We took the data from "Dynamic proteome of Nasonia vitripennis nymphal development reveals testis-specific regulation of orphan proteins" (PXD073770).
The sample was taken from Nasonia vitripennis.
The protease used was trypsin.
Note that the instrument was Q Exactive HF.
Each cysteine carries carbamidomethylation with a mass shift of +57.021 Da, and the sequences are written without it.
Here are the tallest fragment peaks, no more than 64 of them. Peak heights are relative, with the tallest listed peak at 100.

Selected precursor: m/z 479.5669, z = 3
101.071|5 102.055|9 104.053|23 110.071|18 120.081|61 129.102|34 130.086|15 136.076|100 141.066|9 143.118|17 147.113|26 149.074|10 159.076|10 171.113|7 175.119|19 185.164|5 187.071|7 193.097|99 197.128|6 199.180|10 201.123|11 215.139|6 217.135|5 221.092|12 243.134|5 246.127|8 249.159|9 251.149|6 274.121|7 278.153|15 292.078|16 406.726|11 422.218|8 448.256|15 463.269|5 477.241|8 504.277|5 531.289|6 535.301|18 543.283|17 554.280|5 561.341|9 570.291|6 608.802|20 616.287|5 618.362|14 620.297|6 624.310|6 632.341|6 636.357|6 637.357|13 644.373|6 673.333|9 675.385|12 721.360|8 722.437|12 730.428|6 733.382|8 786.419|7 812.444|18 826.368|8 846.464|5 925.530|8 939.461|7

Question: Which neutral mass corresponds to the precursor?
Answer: It comes to 1435.679 Da, via (m/z − 1.00728) × 3.

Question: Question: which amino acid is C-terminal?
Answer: That is lysine (K).

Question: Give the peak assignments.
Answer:
136.076 → imm(Y)
193.097 → a2
129.102 → y1-H2O
147.113 → y1
104.053 → imm(M)
608.802 → y10++
110.071 → imm(H)
812.444 → y7
143.118 → int(LG-CO)
543.283 → y9++
292.078 → int(MC)
278.153 → y2
130.086 → y1-NH3
448.256 → y4
675.385 → y6
221.092 → b2
406.726 → y7++
561.341 → y5
925.530 → y8
246.127 → int(CI-CO)
422.218 → int(HNLG)
274.121 → int(CI)
171.113 → int(LG)
251.149 → int(IH)
463.269 → y8++

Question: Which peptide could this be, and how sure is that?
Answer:
* GYMCIHNLGIMK [very strong, 99%]

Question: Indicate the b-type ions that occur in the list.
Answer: b2.

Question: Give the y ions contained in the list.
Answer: y1, y2, y4, y5, y6, y7, y8, y9 and y10.

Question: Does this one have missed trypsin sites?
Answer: None.